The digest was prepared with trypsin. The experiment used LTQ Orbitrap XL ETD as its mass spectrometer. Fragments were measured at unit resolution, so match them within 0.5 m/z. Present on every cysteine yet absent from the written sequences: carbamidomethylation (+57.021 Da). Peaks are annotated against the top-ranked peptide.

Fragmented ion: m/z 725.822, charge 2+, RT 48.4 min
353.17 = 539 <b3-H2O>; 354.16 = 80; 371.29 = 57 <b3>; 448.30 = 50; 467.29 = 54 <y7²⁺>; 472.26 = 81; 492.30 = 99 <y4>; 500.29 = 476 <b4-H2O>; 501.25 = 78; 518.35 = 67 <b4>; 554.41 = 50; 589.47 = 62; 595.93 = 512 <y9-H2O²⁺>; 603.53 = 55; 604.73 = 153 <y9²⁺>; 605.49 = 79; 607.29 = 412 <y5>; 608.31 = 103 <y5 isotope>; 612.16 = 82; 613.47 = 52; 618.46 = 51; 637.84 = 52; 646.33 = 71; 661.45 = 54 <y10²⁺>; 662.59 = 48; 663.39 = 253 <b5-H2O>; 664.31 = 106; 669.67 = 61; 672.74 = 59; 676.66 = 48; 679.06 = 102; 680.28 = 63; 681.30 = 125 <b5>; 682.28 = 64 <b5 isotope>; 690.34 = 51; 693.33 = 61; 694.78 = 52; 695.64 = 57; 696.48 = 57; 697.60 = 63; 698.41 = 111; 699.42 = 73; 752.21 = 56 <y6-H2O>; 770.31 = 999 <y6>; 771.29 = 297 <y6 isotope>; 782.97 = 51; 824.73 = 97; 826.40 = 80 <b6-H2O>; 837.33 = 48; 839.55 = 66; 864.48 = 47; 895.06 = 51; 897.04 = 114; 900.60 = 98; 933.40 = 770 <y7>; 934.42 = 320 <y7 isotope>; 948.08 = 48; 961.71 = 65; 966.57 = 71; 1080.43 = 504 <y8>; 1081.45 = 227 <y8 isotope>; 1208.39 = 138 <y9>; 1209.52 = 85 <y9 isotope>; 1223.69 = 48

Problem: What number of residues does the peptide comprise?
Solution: 11 amino acid residues.

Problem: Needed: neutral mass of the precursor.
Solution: Computed: 1449.629 Da. Method: (m/z − 1.00728) × 2.

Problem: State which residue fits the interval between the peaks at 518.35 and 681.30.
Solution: The residue mass of tyrosine (Y) is 163.06, which matches the gap of 162.95.

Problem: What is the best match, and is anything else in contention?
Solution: EIQFYYDEESK (very high, 99%)

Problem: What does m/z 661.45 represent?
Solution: The peak at m/z 661.45 is the ion y10²⁺, which here means the last 10 residues (IQFYYDEESK), charge 2+.